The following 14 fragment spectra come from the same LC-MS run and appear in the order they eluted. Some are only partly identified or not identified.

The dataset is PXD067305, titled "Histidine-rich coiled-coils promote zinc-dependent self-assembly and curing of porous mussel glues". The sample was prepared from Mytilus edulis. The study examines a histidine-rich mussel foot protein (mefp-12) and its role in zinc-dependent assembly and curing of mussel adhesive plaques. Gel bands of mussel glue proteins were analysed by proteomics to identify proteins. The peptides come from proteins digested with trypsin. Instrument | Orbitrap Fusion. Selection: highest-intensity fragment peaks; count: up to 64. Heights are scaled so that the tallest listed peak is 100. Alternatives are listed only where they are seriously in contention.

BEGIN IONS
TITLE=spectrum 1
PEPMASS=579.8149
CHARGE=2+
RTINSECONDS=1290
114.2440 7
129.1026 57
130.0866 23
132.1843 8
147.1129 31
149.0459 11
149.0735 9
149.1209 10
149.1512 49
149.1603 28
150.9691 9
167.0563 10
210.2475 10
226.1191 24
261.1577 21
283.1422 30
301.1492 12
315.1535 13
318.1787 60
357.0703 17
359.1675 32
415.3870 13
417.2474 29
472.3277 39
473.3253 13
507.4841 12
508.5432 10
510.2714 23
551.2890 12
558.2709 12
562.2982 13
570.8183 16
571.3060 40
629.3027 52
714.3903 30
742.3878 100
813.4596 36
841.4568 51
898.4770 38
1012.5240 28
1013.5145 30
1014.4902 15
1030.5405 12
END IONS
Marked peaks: 147.1129 -> y1+ +K, 261.1577 -> y2+ +N, 318.1787 -> y3+ +G, 417.2474 -> y4+ +V, 359.1675 -> b3+ +RSN(deam), 558.2709 -> b5+ +QA, 629.3027 -> b6+ +A, 315.1535 -> b6++, 742.3878 -> b7+ +L, 841.4568 -> b8+ +V, 898.4770 -> b9+ +G, 1012.5240 -> b10+ +N, 129.1026 -> y1-H2O+, 130.0866 -> y1-NH3+, 301.1492 -> y3-NH3+, 714.3903 -> a7+, 813.4596 -> a8+, 570.8183 -> precursor-H2O++, 571.3060 -> precursor-NH3++
Plausible peptides:
#1 RSN(deam)QAALVGNK (95%)
Modifications: deamidation on N3 | Elemental formula: C47H83N17O17 | Error: -0.0 ppm | Residues whose order the peaks leave open: R1-N3, Q4-A5

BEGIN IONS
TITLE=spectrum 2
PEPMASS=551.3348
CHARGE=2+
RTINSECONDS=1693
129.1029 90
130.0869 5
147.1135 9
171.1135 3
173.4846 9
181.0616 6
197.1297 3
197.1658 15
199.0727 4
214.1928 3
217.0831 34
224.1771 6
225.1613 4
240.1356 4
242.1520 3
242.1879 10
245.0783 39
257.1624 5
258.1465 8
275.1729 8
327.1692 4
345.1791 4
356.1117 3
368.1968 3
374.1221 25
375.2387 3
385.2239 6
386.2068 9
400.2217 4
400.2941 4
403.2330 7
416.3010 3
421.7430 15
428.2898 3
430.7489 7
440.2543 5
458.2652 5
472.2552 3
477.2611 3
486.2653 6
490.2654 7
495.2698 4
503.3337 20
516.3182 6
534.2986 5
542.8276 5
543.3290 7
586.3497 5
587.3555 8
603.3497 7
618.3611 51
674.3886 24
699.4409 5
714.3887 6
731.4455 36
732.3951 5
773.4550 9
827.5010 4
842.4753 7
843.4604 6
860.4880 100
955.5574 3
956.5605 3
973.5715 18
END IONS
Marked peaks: 147.1135 -> y1+ +K, 275.1729 -> y2+ +Q, 403.2330 -> y3+ +Q, 516.3182 -> y4+ +L, 587.3555 -> y5+ +A, 674.3886 -> y6+ +S, 773.4550 -> y7+ +V, 860.4880 -> y8+ +S, 430.7489 -> y8++, 973.5715 -> y9+ +I, 242.1879 -> b2+ +KI, 428.2898 -> b4+ +SV, 699.4409 -> b7+ +SAL, 827.5010 -> b8+ +Q, 955.5574 -> b9+ +Q, 129.1029 -> y1-H2O+, 130.0869 -> y1-NH3+, 257.1624 -> y2-H2O+, 258.1465 -> y2-NH3+, 385.2239 -> y3-H2O+, 386.2068 -> y3-NH3+, 842.4753 -> y8-H2O+, 843.4604 -> y8-NH3+, 421.7430 -> y8-H2O++, 224.1771 -> b2-H2O+, 225.1613 -> b2-NH3+, 214.1928 -> a2+, 400.2941 -> a4+, 542.8276 -> precursor-NH3++, 345.1791 -> internal SVSA, 400.2217 -> internal SALQ
Plausible peptides:
#1 KISVSALQQK (99%)
Modifications: none | Elemental formula: C48H88N14O15 | Error: -0.3 ppm | Residues whose order the peaks leave open: none

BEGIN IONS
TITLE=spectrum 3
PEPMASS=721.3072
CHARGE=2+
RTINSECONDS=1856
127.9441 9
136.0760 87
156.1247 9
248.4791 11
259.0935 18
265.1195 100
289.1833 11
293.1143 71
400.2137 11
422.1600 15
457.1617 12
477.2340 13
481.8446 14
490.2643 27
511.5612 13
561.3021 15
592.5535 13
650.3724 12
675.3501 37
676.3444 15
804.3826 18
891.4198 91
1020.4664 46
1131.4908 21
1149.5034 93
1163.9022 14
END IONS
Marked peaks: 490.2643 -> y4+, 561.3021 -> y5+ +A, 675.3501 -> y6+ +N, 804.3826 -> y7+ +E, 891.4198 -> y8+ +S, 1020.4664 -> y9+ +E, 1149.5034 -> y10+ +E, 293.1143 -> b2+ +YE, 422.1600 -> b3+ +E, 1131.4908 -> y10-H2O+, 265.1195 -> a2+, 259.0935 -> internal EE, 136.0760 -> imm(Y)
Plausible peptides:
#1 YEEESENASS(fo)LR (45%)
#2 YEEESENAS(fo)SLR (45%)
The fragments leave the site open.
Species: Mytilus edulis

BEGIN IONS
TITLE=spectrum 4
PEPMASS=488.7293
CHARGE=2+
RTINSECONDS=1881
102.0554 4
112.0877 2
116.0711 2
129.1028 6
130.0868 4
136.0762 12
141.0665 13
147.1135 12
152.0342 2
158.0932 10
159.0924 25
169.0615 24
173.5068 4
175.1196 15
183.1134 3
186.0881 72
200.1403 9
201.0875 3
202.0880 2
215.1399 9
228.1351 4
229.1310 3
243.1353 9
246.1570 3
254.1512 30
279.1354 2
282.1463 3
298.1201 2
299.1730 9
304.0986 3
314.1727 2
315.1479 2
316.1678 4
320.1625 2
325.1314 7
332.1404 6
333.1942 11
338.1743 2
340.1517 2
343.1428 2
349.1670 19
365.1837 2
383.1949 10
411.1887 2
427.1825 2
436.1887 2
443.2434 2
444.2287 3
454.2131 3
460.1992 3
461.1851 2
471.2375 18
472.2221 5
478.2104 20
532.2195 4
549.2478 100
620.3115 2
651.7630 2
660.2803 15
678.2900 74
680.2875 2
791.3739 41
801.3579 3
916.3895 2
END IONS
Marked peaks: 175.1196 -> y1+ +R, 246.1570 -> y2+ +A, 349.1670 -> y3+ +C, 478.2104 -> y4+ +E, 549.2478 -> y5+ +A, 678.2900 -> y6+ +E, 791.3739 -> y7+ +L, 186.0881 -> b2+ +AN, 299.1730 -> b3+ +L, 229.1310 -> y2-NH3+, 332.1404 -> y3-NH3+, 460.1992 -> y4-H2O+, 461.1851 -> y4-NH3+, 532.2195 -> y5-NH3+, 660.2803 -> y6-H2O+, 169.0615 -> b2-NH3+, 282.1463 -> b3-NH3+, 411.1887 -> b4-NH3+, 158.0932 -> a2+, 200.1403 -> internal NL-CO, 201.0875 -> internal EA, 215.1399 -> internal LE-CO, 228.1351 -> internal NL, 243.1353 -> internal LE, 304.0986 -> internal AEC, 314.1727 -> internal LEA, 102.0554 -> imm(E), 112.0877 -> imm(R-NH3)
Plausible peptides:
#1 ANLEAECAR (99%)
Modifications: none | Elemental formula: C38H65N13O15S | Error: -0.3 ppm | Species: Mytilus edulis | Residues whose order the peaks leave open: A1-N2

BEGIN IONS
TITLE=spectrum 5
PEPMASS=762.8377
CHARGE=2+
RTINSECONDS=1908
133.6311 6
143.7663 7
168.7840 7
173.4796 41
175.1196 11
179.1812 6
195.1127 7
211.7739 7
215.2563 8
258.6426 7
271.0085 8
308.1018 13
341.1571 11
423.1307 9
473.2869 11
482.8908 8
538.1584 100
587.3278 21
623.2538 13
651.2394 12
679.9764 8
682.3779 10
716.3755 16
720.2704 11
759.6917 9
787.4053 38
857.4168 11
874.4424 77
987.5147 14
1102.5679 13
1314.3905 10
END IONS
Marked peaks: 175.1196 -> y1+ +R, 473.2869 -> y4+ +GQL, 587.3278 -> y5+ +N, 716.3755 -> y6+ +E, 787.4053 -> y7+ +A, 874.4424 -> y8+ +S, 987.5147 -> y9+ +L, 1102.5679 -> y10+ +D, 308.1018 -> b2+ +RC(triox), 423.1307 -> b3+ +D, 538.1584 -> b4+ +D, 651.2394 -> b5+ +L, 857.4168 -> y8-NH3+, 720.2704 -> b6-H2O+
Plausible peptides:
#1 RC(triox)DDLSAENGQLR (85%)
Modifications: trioxidation on C2 | Elemental formula: C57H97N21O26S | Error: -1.7 ppm | Species: Mytilus edulis | Residues whose order the peaks leave open: R1-C2, G10-L12

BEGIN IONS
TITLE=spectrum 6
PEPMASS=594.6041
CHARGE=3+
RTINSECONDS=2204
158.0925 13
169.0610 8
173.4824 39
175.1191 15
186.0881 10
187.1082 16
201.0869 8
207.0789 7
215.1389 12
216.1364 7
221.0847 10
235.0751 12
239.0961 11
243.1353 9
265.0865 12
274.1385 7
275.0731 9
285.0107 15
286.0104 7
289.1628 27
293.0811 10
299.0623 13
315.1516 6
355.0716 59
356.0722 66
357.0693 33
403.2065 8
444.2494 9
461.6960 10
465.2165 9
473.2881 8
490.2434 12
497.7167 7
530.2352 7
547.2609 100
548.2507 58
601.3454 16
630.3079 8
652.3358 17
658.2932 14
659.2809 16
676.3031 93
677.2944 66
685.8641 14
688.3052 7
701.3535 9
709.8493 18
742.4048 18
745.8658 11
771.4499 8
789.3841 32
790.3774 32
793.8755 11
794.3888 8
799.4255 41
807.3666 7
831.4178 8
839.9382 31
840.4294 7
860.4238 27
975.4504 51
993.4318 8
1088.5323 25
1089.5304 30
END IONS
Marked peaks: none
Plausible peptides: no peptide assigned

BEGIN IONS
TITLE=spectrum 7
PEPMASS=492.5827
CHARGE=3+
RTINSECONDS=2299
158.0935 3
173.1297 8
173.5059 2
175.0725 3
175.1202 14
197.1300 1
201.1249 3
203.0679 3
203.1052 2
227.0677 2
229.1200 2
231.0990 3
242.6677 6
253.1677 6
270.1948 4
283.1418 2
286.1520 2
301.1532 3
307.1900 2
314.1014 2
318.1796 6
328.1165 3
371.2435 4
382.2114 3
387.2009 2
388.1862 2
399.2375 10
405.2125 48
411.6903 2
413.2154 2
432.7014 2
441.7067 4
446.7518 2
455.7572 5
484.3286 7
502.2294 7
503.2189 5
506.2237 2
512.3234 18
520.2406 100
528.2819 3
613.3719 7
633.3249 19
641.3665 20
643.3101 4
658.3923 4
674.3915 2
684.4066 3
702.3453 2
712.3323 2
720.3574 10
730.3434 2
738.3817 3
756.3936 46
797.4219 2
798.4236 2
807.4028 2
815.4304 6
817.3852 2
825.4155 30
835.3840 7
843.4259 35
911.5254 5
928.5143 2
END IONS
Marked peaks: 175.1202 -> y1+ +R, 318.1796 -> y2+ +E(me), 405.2125 -> y3+ +S, 520.2406 -> y4+ +D, 633.3249 -> y5+ +L, 720.3574 -> y6+ +S, 835.3840 -> y7+ +D, 270.1948 -> b2+ +IR, 399.2375 -> b3+ +E, 512.3234 -> b4+ +L, 641.3665 -> b5+ +E, 756.3936 -> b6+ +D, 843.4259 -> b7+ +S, 158.0935 -> y1-NH3+, 301.1532 -> y2-NH3+, 387.2009 -> y3-H2O+, 388.1862 -> y3-NH3+, 502.2294 -> y4-H2O+, 702.3453 -> y6-H2O+, 253.1677 -> b2-NH3+, 382.2114 -> b3-NH3+, 738.3817 -> b6-H2O+, 825.4155 -> b7-H2O+, 413.2154 -> b7-H2O++, 371.2435 -> a3+, 484.3286 -> a4+, 613.3719 -> a5+, 815.4304 -> a7+, 173.1297 -> internal SL-CO, 175.0725 -> internal DS-CO, 201.1249 -> internal SL, 203.0679 -> internal DS, 203.1052 -> internal SE(me)-CO, 229.1200 -> internal LD, 231.0990 -> internal SE(me), 286.1520 -> internal RE, 528.2819 -> internal RELE
Plausible peptides:
#1 IRELEDSLDSE(me)R (90%)
Modifications: methylation on E11 | Elemental formula: C60H102N18O25 | Error: -0.1 ppm | Species: Mytilus edulis | Residues whose order the peaks leave open: I1-R2

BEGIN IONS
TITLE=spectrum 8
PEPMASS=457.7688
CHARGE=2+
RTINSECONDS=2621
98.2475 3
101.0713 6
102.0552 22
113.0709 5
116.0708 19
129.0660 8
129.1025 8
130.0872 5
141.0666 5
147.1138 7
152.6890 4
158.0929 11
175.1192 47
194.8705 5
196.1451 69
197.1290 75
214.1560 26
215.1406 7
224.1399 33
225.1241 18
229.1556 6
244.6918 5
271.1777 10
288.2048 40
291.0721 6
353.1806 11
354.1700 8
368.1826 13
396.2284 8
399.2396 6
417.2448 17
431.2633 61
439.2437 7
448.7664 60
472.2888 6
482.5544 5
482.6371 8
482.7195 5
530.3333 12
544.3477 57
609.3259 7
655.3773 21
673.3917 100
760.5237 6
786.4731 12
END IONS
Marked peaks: 175.1192 -> y1+ +R, 288.2048 -> y2+ +I, 431.2633 -> y3+ +E(me), 544.3477 -> y4+ +I, 673.3917 -> y5+ +E, 786.4731 -> y6+ +L, 158.0929 -> y1-NH3+, 271.1777 -> y2-NH3+, 655.3773 -> y5-H2O+, 224.1399 -> b2-H2O+, 225.1241 -> b2-NH3+, 353.1806 -> b3-H2O+, 354.1700 -> b3-NH3+, 609.3259 -> b5-H2O+, 101.0713 -> a1+, 214.1560 -> a2+, 448.7664 -> precursor-H2O++, 102.0552 -> imm(E)
Plausible peptides:
#1 QLEIE(me)IR (50%)
#2 QLE(me)IEIR (35%)
The fragments leave the site open.
Species: Mytilus edulis

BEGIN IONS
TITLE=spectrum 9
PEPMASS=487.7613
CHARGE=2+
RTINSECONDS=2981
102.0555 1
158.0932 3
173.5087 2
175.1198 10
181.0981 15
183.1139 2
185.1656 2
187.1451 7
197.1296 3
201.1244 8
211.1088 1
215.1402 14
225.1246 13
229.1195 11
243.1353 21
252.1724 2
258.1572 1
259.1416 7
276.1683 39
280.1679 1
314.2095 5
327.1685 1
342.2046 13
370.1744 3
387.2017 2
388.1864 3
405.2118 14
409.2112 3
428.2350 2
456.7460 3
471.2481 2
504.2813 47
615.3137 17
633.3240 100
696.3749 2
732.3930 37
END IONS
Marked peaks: 175.1198 -> y1+ +R, 276.1683 -> y2+ +T, 405.2118 -> y3+ +E, 504.2813 -> y4+ +V, 633.3240 -> y5+ +E, 732.3930 -> y6+ +V, 243.1353 -> b2+ +(fo)-TL, 342.2046 -> b3+ +V, 471.2481 -> b4+ +E, 158.0932 -> y1-NH3+, 258.1572 -> y2-H2O+, 259.1416 -> y2-NH3+, 387.2017 -> y3-H2O+, 388.1864 -> y3-NH3+, 615.3137 -> y5-H2O+, 225.1246 -> b2-H2O+, 102.0555 -> a1+, 215.1402 -> a2+, 314.2095 -> a3+, 201.1244 -> internal VE-CO, 211.1088 -> internal VE-H2O, 229.1195 -> internal VE
Plausible peptides:
#1 (fo)-TLVEVETR (85%)
Modifications: formylation on the N-terminus | Elemental formula: C41H71N11O16 | Error: +0.0 ppm | Species: Mytilus edulis | Residues whose order the peaks leave open: T1-L2

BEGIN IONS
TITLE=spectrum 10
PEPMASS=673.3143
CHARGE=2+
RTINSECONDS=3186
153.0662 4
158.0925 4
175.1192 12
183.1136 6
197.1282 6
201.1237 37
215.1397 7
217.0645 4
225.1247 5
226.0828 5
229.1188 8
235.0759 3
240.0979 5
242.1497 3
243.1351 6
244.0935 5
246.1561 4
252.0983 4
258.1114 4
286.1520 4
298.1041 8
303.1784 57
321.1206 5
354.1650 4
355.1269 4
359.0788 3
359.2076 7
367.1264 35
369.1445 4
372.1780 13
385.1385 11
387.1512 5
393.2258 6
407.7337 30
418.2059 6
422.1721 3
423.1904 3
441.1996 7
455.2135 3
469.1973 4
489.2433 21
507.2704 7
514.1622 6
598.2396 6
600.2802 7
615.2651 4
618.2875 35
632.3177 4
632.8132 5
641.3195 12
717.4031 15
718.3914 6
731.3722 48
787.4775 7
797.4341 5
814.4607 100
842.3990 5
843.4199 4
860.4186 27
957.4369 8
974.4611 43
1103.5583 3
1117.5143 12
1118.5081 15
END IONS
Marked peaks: 175.1192 -> y1+ +R, 303.1784 -> y2+ +Q, 418.2059 -> y3+ +D, 489.2433 -> y4+ +A, 618.2875 -> y5+ +E, 731.3722 -> y6+ +L, 860.4186 -> y7+ +E, 974.4611 -> y8+ +N, 1117.5143 -> y9+ +E(me), 229.1188 -> b2+ +DL, 372.1780 -> b3+ +E(me), 615.2651 -> b5+ +NE, 158.0925 -> y1-NH3+, 286.1520 -> y2-NH3+, 600.2802 -> y5-H2O+, 842.3990 -> y7-H2O+, 957.4369 -> y8-NH3+, 354.1650 -> b3-H2O+, 469.1973 -> b4-NH3+, 598.2396 -> b5-NH3+, 201.1237 -> a2+, 215.1397 -> internal EL-CO, 225.1247 -> internal EL-H2O, 226.0828 -> internal NE-H2O, 240.0979 -> internal E(me)N-H2O, 243.1351 -> internal EL, 244.0935 -> internal NE, 258.1114 -> internal E(me)N, 369.1445 -> internal E(me)NE-H2O, 387.1512 -> internal E(me)NE, 1118.5081 -> y9+ isotope
Plausible peptides:
#1 DLE(me)NELEADQR (85%)
Modifications: methylation on E3 | Elemental formula: C54H88N16O24 | Error: -1.3 ppm | Species: Mytilus edulis | Residues whose order the peaks leave open: D1-L2

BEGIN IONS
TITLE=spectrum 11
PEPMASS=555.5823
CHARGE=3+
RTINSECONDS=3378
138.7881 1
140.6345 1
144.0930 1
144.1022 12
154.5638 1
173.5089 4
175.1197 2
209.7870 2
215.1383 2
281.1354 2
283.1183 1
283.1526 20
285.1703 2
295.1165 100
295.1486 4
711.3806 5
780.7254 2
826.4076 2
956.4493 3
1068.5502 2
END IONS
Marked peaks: none
Plausible peptides: no reliable match

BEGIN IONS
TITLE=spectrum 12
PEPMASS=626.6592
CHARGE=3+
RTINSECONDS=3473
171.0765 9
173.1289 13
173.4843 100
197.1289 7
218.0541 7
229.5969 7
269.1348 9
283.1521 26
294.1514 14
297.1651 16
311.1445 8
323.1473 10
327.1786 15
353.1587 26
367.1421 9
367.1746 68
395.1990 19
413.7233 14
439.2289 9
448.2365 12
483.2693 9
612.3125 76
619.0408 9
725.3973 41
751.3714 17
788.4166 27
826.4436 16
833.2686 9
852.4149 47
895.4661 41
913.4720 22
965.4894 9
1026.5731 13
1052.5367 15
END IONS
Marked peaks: 294.1514 -> y2+ +M(ox)K, 395.1990 -> y3+ +T, 751.3714 -> y6+ +DQL, 852.4149 -> y7+ +T, 965.4894 -> y8+ +I, 1052.5367 -> y9+ +S, 483.2693 -> b4+, 612.3125 -> b5+ +E, 725.3973 -> b6+ +L, 826.4436 -> b7+ +T, 413.7233 -> b7++, 913.4720 -> b8+ +S, 1026.5731 -> b9+ +I, 367.1746 -> y6-H2O++, 788.4166 -> y7-CH4SO+, 895.4661 -> b8-H2O+, 448.2365 -> b8-H2O++
Plausible peptides:
#1 (fo)-RQVAELTSITDQLTM(ox)K (80%)

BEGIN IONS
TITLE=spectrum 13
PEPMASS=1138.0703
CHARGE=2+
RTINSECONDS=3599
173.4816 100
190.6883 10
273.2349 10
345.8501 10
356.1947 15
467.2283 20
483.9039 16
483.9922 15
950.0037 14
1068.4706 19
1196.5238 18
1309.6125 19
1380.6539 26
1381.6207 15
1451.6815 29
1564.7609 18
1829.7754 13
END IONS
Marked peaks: 1068.4706 -> y9+, 1196.5238 -> y10+ +Q, 1309.6125 -> y11+ +I, 1380.6539 -> y12+ +A, 1451.6815 -> y13+ +A, 1564.7609 -> y14+ +L, 356.1947 -> b3+ +QNL, 467.2283 -> b4-NH3+
Plausible peptides:
#1 QNLQVQLAAIQSDYDN(deam)LNAR (65%)
#2 QNLQVQLAAIQSDYDNLN(deam)AR (15%)
The fragments leave the site open.

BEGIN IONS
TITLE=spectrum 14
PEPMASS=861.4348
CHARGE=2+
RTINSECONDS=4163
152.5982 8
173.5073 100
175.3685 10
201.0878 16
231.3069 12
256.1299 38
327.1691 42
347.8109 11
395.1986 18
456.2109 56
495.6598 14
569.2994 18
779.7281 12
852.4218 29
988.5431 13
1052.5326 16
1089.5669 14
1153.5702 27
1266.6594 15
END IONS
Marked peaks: 395.1986 -> y3+ +TM(ox)K, 852.4218 -> y7+, 1052.5326 -> y9+ +SI, 1153.5702 -> y10+ +T, 1266.6594 -> y11+ +L, 256.1299 -> b2+ +(fo)-QV, 327.1691 -> b3+ +A, 456.2109 -> b4+ +E, 569.2994 -> b5+ +L, 201.0878 -> internal AE
Plausible peptides:
#1 (fo)-QVAELTSITDQLTM(ox)K (90%)
Modifications: formylation on the N-terminus and oxidation on M14 | Elemental formula: C72H124N18O28S | Error: -0.2 ppm | Species: Mytilus edulis | Residues whose order the peaks leave open: Q1-V2, S7-I8, T9-L12, T13-K15